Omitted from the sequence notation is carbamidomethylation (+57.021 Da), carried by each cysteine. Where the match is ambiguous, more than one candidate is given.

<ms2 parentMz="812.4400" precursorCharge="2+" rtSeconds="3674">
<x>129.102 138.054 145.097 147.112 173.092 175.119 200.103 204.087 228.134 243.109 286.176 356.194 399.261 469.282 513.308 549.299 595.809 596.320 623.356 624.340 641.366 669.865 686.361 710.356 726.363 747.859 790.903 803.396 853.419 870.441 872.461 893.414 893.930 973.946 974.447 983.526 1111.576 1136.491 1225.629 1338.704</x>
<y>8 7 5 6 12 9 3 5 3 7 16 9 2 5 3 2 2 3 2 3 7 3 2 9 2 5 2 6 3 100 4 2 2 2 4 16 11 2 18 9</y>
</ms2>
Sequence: TAILNQIPSHSSSIR (99%)
Elemental formula: C69H118N22O23; Theoretical neutral mass: 1622.8740 Da; From protein: Collagen alpha-1(XIV) chain (COL14A1, Q05707); Protein positions: 1636-1650; Measured neutral mass: 1622.865 Da
Fragment ions: 145.097 (a2) | 173.092 (b2) | 175.119 (y1) | 228.134 (internal LN) | 243.109 (internal NQ) | 286.176 (b3) | 356.194 (internal LNQ) | 399.261 (b4) | 513.308 (b5) | 549.299 (y5) | 623.356 (b6-H2O) | 624.340 (b6-NH3) | 641.366 (b6) | 669.865 (y12(2+)) | 686.361 (y6) | 853.419 (y8-NH3) | 870.441 (y8) | 983.526 (y9) | 1111.576 (y10) | 1225.629 (y11) | 1338.704 (y12)

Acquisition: The sample analysed here came from Homo sapiens. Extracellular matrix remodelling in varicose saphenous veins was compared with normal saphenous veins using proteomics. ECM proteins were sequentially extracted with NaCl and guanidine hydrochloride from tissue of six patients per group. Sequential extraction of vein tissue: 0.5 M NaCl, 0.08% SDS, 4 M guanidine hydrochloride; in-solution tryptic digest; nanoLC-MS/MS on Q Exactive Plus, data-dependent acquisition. Recorded for this sample: material: saphenous vein tissue; clinical group: normal saphenous vein; extract: 4 M guanidine hydrochloride extract. Ion dissociation was performed by HCD.